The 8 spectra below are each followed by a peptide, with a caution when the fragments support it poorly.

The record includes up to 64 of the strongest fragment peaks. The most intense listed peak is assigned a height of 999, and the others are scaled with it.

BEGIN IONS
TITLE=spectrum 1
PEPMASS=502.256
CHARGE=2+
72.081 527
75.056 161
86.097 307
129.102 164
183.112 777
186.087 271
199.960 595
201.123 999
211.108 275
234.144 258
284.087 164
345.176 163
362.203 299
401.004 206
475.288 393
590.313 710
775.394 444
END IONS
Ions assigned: 72.081 = immonium V; 86.097 = immonium L/I; 129.102 = y1-H2O; 186.087 = GQ internal; 201.123 = a2; 211.108 = b2-H2O; 234.144 = y2; 345.176 = y3-NH3; 362.203 = y3; 475.288 = y4; 590.313 = y5; 775.394 = y7
Leading candidate: EVGQDIQSK
Assignment confidence: 99%

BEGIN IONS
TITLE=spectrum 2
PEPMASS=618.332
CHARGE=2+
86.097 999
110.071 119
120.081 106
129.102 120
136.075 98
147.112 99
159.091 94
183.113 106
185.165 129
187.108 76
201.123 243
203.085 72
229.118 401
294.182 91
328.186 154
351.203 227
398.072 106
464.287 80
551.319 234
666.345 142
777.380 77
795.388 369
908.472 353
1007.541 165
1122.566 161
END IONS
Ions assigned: 86.097 = immonium L/I; 120.081 = immonium F; 129.102 = y1-H2O; 147.112 = y1; 201.123 = a2; 229.118 = b2; 328.186 = b3; 908.472 = y7; 1007.541 = y8; 1122.566 = y9
Leading candidate: LDVEDFLQ(+0.98)KK
Assignment confidence: 60%

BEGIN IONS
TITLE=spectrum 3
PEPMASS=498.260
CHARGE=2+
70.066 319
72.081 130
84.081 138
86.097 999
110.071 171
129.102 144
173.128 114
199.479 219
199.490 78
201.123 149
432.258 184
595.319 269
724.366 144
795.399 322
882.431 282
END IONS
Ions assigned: 86.097 = immonium L/I; 173.128 = a2; 201.123 = b2; 432.258 = y4; 595.319 = y5; 724.366 = y6; 795.399 = y7; 882.431 = y8
Leading candidate: LSAQ(+0.98)YGSLR
Assignment confidence: 99%

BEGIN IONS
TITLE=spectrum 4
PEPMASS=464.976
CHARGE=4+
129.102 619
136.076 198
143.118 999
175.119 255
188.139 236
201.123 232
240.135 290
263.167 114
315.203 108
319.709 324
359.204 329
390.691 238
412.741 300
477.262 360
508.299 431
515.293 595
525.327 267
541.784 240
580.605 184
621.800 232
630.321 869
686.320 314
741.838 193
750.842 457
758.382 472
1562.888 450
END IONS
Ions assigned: 175.119 = y1; 201.123 = a2; 263.167 = y4++; 319.709 = y5++; 412.741 = y7++; 477.262 = y8++; 508.299 = y4-NH3; 525.327 = y4; 541.784 = y9++; 621.800 = y10++; 686.320 = y11++; 741.838 = y12-H2O++; 750.842 = y12++
Leading candidate: VEKEEC(+57.02)EEGEIPRPR
Assignment confidence: 99%

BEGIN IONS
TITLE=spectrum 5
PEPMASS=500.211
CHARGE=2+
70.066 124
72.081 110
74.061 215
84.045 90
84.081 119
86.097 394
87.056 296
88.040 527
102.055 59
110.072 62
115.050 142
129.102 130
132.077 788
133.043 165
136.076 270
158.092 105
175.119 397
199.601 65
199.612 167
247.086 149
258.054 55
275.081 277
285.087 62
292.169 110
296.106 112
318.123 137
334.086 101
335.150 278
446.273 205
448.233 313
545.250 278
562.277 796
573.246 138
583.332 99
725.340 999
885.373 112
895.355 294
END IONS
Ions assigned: 86.097 = immonium L/I; 87.056 = a1; 133.043 = immonium C(cam); 136.076 = immonium Y; 158.092 = y1-NH3; 175.119 = y1; 247.086 = a2; 258.054 = b2-NH3; 275.081 = b2; 545.250 = y4-NH3; 562.277 = y4; 725.340 = y5; 885.373 = y6
Leading candidate: NC(+57.02)YC(+57.02)LNR
Assignment confidence: 98%

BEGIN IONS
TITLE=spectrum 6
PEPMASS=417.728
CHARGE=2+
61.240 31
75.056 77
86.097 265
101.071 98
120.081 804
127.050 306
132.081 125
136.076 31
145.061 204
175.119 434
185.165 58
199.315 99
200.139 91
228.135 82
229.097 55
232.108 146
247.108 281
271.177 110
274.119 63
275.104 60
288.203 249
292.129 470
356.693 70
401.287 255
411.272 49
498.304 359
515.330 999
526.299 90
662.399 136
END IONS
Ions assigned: 86.097 = immonium L/I; 120.081 = immonium F; 145.061 = a2; 175.119 = y1; 228.135 = GGL internal; 271.177 = y2-NH3; 288.203 = y2; 292.129 = a3; 401.287 = y3; 498.304 = y5-NH3; 515.330 = y5; 662.399 = y6
Leading candidate: DGFGGLIR
Assignment confidence: 99%

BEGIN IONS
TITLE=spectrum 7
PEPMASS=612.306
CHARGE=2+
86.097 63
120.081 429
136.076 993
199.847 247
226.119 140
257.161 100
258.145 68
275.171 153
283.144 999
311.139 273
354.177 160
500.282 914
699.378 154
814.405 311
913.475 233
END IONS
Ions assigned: 120.081 = immonium F; 136.076 = immonium Y; 226.119 = QP internal; 257.161 = y2-H2O; 258.145 = y2-NH3; 275.171 = y2; 283.144 = a2; 311.139 = b2; 354.177 = QPQ internal; 500.282 = y4; 699.378 = y6; 814.405 = y7; 913.475 = y8
Leading candidate: YFVDAQPQQK
Assignment confidence: 99%

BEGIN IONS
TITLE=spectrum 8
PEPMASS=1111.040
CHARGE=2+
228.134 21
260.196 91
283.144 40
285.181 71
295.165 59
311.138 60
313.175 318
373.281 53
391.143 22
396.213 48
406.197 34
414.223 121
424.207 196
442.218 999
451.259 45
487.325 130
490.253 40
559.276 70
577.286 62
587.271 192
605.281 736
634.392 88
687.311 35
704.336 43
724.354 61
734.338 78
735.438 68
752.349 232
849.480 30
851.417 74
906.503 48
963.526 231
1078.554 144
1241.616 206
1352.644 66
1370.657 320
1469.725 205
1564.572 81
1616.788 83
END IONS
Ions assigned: 487.325 = FLIL internal; 577.286 = a5; 587.271 = b5-H2O; 605.281 = b5; 724.354 = a6; 734.338 = b6-H2O; 752.349 = b6; 851.417 = b7; 1241.616 = y9; 1352.644 = y10-H2O; 1370.657 = y10; 1469.725 = y11; 1616.788 = y12
Leading candidate: MLLC(+57.02)SFVEM(+15.99)C(+57.02)LC(+57.02)FLILR
Assignment confidence: 80%

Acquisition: Proteins were digested with trypsin.